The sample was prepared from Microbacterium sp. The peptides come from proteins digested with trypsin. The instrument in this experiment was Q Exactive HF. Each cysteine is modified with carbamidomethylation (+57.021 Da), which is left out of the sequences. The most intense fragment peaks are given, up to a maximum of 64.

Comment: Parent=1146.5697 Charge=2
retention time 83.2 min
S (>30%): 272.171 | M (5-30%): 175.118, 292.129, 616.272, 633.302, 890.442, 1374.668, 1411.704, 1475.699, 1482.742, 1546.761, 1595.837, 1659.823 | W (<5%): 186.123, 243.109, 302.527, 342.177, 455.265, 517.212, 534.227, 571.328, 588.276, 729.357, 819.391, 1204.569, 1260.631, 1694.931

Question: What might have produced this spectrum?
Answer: GAYQNVLATNEQIATM[+15.9949]IADPR
Posterior probability: 99%

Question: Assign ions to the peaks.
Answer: y1 = 175.118; y2 = 272.171; y5 = 571.328; y7 = 819.391; y8 = 890.442; y11 = 1260.631; y12 = 1374.668; y13 = 1475.699; y14 = 1546.761; y15 = 1659.823; b3 = 292.129; b5 = 534.227; b6 = 633.302; y15-CH4SO = 1595.837; b5-NH3 = 517.212; b6-NH3 = 616.272; b7-NH3 = 729.357; int. QN = 243.109; int. QNV = 342.177

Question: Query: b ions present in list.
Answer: b3, b5 and b6.

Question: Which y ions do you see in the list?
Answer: y1, y2, y5, y7, y8, y11, y12, y13, y14 and y15.